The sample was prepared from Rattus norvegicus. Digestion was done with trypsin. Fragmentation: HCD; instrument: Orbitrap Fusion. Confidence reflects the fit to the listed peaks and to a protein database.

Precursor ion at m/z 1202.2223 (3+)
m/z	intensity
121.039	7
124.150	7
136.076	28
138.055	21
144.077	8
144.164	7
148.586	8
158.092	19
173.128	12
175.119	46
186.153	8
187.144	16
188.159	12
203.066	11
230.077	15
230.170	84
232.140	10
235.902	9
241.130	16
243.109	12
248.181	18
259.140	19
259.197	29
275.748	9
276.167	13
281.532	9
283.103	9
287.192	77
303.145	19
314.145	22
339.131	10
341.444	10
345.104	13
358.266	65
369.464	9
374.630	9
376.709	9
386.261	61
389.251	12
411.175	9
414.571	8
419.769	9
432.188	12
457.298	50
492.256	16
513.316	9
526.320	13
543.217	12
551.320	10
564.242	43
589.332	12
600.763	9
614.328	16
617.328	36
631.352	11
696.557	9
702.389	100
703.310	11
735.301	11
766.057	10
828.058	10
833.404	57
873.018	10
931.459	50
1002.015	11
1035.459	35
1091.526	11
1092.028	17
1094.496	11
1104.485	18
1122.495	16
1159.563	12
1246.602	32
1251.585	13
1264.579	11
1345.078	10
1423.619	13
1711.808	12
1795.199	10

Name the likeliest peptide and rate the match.
1. [TMT6plex]-GVAC[Carbamidomethyl]TDSDSVSDYREDSATISLDNDANQITR - firm, 99%

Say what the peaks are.
y6 at 702.389, tag ion at 230.170, b1 at 287.192, a2 at 358.266, b2 at 386.261, b6 at 833.404, y8 at 931.459, b3 at 457.298, y1 at 175.119, int DYRE at 564.242, b4 at 617.328, b8 at 1035.459, y11 at 1246.602, a1 at 259.197, immonium Y at 136.076, int ANQ at 314.145, y2-NH3 at 259.140, y1-NH3 at 158.092, b9-H2O at 1104.485, y19++ 13C at 1092.028, y5-NH3 at 614.328, b9 at 1122.495, int DN at 230.077, int DND at 345.104, b12 at 1423.619, y2 at 276.167, y3 at 389.251, a4 at 589.332, int NQ at 243.109, y10 at 1159.563, int VAC[Carbamidomethyl]T at 432.188, a9 at 1094.496, y5 at 631.352, int DS at 203.066, y19++ at 1091.526

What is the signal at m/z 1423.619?
The peak at m/z 1423.619 is b12: the first 12 residues (GVACTDSDSVSD), charge 1+.

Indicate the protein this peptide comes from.
Similar to CG31653-PA, isoform CRA_a (Bltp3b, A6IFS5), residues 1000 to 1030.

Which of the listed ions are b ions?
b1, b2, b3, b4, b6, b8, b9 and b12.

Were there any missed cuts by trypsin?
The peptide has 1, after R14.